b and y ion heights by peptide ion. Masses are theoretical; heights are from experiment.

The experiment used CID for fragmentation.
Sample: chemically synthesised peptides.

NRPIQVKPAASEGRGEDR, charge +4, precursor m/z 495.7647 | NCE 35
175.119(4.0) = y1;210.098(0.2) = y3^2;211.442(0.2) = y5^3;230.449(0.1) = y6^3;
241.148(0.3) = b4^2;271.151(2.0) = b2;273.463(0.2) = y7^3;279.508(0.1) = b7^3;
290.146(6.4) = y2;302.474(0.1) = y8^3;305.177(2.0) = b5^2;311.859(0.1) = b8^3;
326.153(0.1) = y9^3;335.538(0.1) = b9^3;345.170(16.0) = y6^2;354.711(0.9) = b6^2;
359.217(0.1) = b10^3;368.204(0.4) = b3;382.183(10.2) = y11^3;388.228(0.1) = b11^3;
409.691(0.5) = y7^2;419.188(1.3) = y3;431.242(0.1) = b12^3;450.249(0.2) = b13^3;
453.207(1.2) = y8^2;457.904(0.7) = y13^3;467.285(1.5) = b8^2;476.210(1.3) = y4;
481.288(4.0) = b4;488.726(3.1) = y9^2;500.590(0.2) = y14^3;502.804(0.2) = b9^2;
521.290(0.2) = b15^3;524.244(3.9) = y10^2;538.285(0.6) = y15^3;538.322(0.6) = b10^2;
564.304(6.8) = b16^3;570.636(2.8) = y16^3;572.771(100.0) = y11^2;609.347(9.7) = b5;
622.670(0.7) = y17^3;632.311(0.3) = y5;636.818(5.3) = y12^2;646.359(8.2) = b12^2;
686.352(4.2) = y13^2;689.333(0.4) = y6;708.415(24.2) = b6;750.382(0.3) = y14^2;
781.432(0.1) = b15^2;806.924(0.2) = y15^2;818.375(0.1) = y7;836.510(4.5) = b7;
855.450(3.5) = y16^2;903.466(0.1) = b17^2;905.407(0.1) = y8;1004.600(0.1) = b9;
1047.481(0.1) = y10;1075.637(0.1) = b10;1144.534(0.1) = y11

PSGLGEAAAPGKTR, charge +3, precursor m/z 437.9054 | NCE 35
138.587(0.2) = y2^2;175.119(3.5) = y1;185.092(6.8) = b2;231.145(0.7) = y4^2;
242.114(3.4) = b3;276.167(3.8) = y2;279.672(77.4) = y5^2;315.190(16.9) = y6^2;
350.709(6.6) = y7^2;355.198(7.1) = b4;386.227(16.9) = y8^2;404.262(5.5) = y3;
412.219(7.2) = b5;450.749(2.8) = y9^2;461.283(15.9) = y4;479.259(37.8) = y10^2;
535.801(9.8) = y11^2;541.262(14.0) = b6;558.336(96.4) = y5;564.312(89.1) = y12^2;
569.299(5.3) = b13^2;607.828(100.0) = y13^2;612.299(33.4) = b7;629.373(14.6) = y6;
683.336(31.4) = b8;700.410(6.5) = y7;754.373(10.4) = b9;771.447(3.4) = y8;
900.490(0.3) = y9;957.511(0.4) = y10;1036.542(0.1) = b12

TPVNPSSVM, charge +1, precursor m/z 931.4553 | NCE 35
298.176(2.0) = b3;336.159(0.6) = y3;412.219(31.0) = b4;423.191(1.4) = y4;
509.272(2.6) = b5;520.244(58.5) = y5;596.304(12.6) = b6;634.286(26.7) = y6;
683.336(17.4) = b7;733.355(1.9) = y7;782.404(100.0) = b8;830.408(6.3) = y8

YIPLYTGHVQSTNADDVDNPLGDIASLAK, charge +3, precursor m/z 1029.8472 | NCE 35
331.234(1.2) = y3;359.211(0.4) = y7^2;374.207(1.7) = b3;418.266(4.2) = y4;
444.263(1.1) = y9^2;473.245(0.5) = b8^2;487.292(0.4) = b4;489.303(4.3) = y5;
549.811(3.1) = y11^2;586.809(0.4) = b10^2;602.387(2.9) = y6;607.325(0.4) = y12^2;
630.325(1.6) = b11^2;650.355(1.1) = b5;656.859(2.2) = y13^2;680.848(0.5) = b12^2;
714.372(0.2) = y14^2;717.414(4.2) = y7;737.870(1.2) = b13^2;751.403(2.4) = b6;
771.886(0.5) = y15^2;773.388(2.5) = b14^2;774.436(12.8) = y8;807.404(2.9) = y16^2;
808.424(1.8) = b7;830.902(2.4) = b15^2;864.426(2.6) = y17^2;887.520(3.9) = y9;
888.415(8.0) = b16^2;914.950(11.8) = y18^2;937.950(100.0) = b17^2;945.483(1.7) = b8;
958.466(8.8) = y19^2;984.572(27.8) = y10;995.463(4.8) = b18^2;1022.495(0.2) = y20^2;
1044.551(3.9) = b9;1072.029(2.7) = y21^2;1098.615(9.7) = y11;1101.011(4.0) = b20^2;
1140.559(1.3) = y22^2;1157.553(5.4) = b21^2;1172.610(5.5) = b10;1186.064(1.4) = b22^2;
1213.642(15.1) = y12;1219.593(3.9) = y24^2;1243.577(0.2) = b23^2;1259.642(3.0) = b11;
1301.125(6.2) = y25^2;1312.711(3.8) = y13;1335.638(7.0) = b25^2;1357.667(1.2) = y26^2;
1360.690(2.4) = b12;1379.154(2.4) = b26^2;1406.193(30.4) = y27^2;1427.738(4.0) = y14;
1435.696(2.7) = b27^2;1462.735(2.4) = y28^2;1474.733(1.6) = b13;1542.765(2.7) = y15;
1545.770(1.3) = b14;1613.802(0.9) = y16;1660.797(0.2) = b15;1727.845(0.9) = y17;
1775.823(0.5) = b16;1828.892(0.3) = y18

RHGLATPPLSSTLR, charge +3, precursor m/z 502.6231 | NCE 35
175.119(0.4) = y1;176.098(0.1) = b3^2;195.129(0.1) = y3^2;232.640(0.6) = b4^2;
238.645(0.1) = y4^2;268.159(1.4) = b5^2;282.161(0.2) = y5^2;288.203(0.4) = y2;
294.167(0.6) = b2;318.682(7.4) = b6^2;338.703(0.1) = y6^2;351.189(0.3) = b3;
367.209(2.2) = b7^2;387.229(1.1) = y7^2;389.251(0.8) = y3;415.735(2.8) = b8^2;
435.756(100.0) = y8^2;464.273(1.6) = b4;472.277(7.4) = b9^2;476.283(3.1) = y4;
486.280(3.4) = y9^2;515.793(2.1) = b10^2;521.798(0.2) = y10^2;535.310(5.3) = b5;
559.309(0.4) = b11^2;563.315(6.0) = y5;578.340(0.2) = y11^2;606.851(0.4) = y12^2;
609.833(0.4) = b12^2;636.358(35.2) = b6;666.375(0.4) = b13^2;676.399(1.7) = y6;
733.410(0.2) = b7;773.452(12.4) = y7;830.463(0.1) = b8;870.504(6.0) = y8;
943.547(0.1) = b9;971.552(0.2) = y9;1042.589(0.1) = y10

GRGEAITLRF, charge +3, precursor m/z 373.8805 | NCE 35
136.079(0.1) = b3^2;166.086(2.9) = y1;200.601(0.2) = b4^2;214.130(0.4) = b2;
218.139(1.5) = y3^2;236.119(1.9) = b5^2;268.663(49.5) = y4^2;271.151(0.3) = b3;
292.661(84.4) = b6^2;322.187(5.3) = y2;325.205(5.8) = y5^2;343.185(25.1) = b7^2;
360.724(0.6) = y6^2;400.194(10.9) = b4;435.271(25.5) = y3;453.756(0.8) = y8^2;
471.231(19.6) = b5;477.778(11.4) = b9^2;536.319(100.0) = y4;584.315(25.9) = b6;
649.403(0.7) = y5;685.363(1.3) = b7;720.440(0.1) = y6

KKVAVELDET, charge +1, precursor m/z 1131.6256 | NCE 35
356.266(1.4) = b3;427.303(4.7) = b4;477.219(0.1) = y4;526.371(12.8) = b5;
606.262(0.6) = y5;655.414(16.5) = b6;705.330(1.5) = y6;768.498(27.9) = b7;
776.367(1.8) = y7;875.436(3.1) = y8;883.525(54.9) = b8;1003.531(20.4) = y9;
1012.567(100.0) = b9

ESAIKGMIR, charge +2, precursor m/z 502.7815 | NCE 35
175.119(7.2) = y1;217.082(1.7) = b2;265.153(0.1) = b5^2;288.119(19.1) = b3;
288.203(19.1) = y2;302.684(8.5) = y5^2;359.184(5.6) = b7^2;359.226(5.6) = y6^2;
394.744(25.6) = y7^2;401.203(8.7) = b4;415.726(0.1) = b8^2;419.243(11.1) = y3;
438.260(47.3) = y8^2;476.265(100.0) = y4;529.298(1.4) = b5;586.320(1.4) = b6;
604.360(77.3) = y5;717.360(18.3) = b7;717.444(18.3) = y6;788.481(11.5) = y7;
830.444(4.6) = b8;875.513(2.7) = y8

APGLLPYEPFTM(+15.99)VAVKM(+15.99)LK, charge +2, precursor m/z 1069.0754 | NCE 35
339.203(2.2) = b4;407.232(5.3) = y3;452.287(23.6) = b5;526.796(0.4) = y9^2;
535.327(5.3) = y4;549.340(1.8) = b6;600.330(0.9) = y10^2;634.396(4.3) = y5;
648.856(3.4) = y11^2;705.433(3.5) = y6;712.403(2.9) = b7;713.378(4.4) = y12^2;
794.909(0.8) = y13^2;804.501(4.3) = y7;841.445(27.7) = b8;843.436(55.7) = y14^2;
865.963(3.5) = b16^2;899.978(17.4) = y15^2;938.498(9.0) = b9;939.481(11.3) = b17^2;
951.537(7.0) = y8;956.520(7.6) = y16^2;985.031(27.8) = y17^2;996.023(14.9) = b18^2;
1033.557(12.4) = y18^2;1052.584(12.3) = y9;1085.567(3.0) = b10;1186.614(2.9) = b11;
1199.653(2.5) = y10;1296.705(52.9) = y11;1333.650(3.2) = b12;1425.748(12.5) = y12;
1503.755(5.4) = b14;1588.811(4.7) = y13;1602.824(10.5) = b15;1685.864(100.0) = y14;
1730.919(3.1) = b16;1798.948(4.9) = y15;1877.954(1.1) = b17;1969.054(1.1) = y17;
1991.038(1.3) = b18

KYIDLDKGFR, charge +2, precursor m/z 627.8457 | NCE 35
175.119(0.8) = y1;292.166(5.6) = b2;317.184(0.2) = b5^2;322.187(2.6) = y2;
368.211(2.5) = y6^2;379.209(11.4) = y3;405.250(5.8) = b3;425.725(7.4) = y7^2;
467.256(0.4) = b8^2;482.267(13.9) = y8^2;507.304(84.8) = y4;520.277(22.8) = b4;
563.798(100.0) = y9^2;622.331(9.1) = y5;633.361(1.9) = b5;735.415(41.7) = y6;
748.388(52.9) = b6;850.442(44.6) = y7;876.483(7.6) = b7;933.504(1.2) = b8;
963.526(51.4) = y8;1080.572(7.3) = b9;1126.589(30.6) = y9

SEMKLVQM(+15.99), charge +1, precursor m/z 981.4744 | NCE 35
294.112(1.6) = y2;348.122(3.9) = b3;393.180(2.0) = y3;476.217(10.7) = b4;
506.264(6.5) = y4;589.301(43.8) = b5;634.359(11.0) = y5;688.370(100.0) = b6;
765.400(30.8) = y6;816.428(59.5) = b7;894.442(0.3) = y7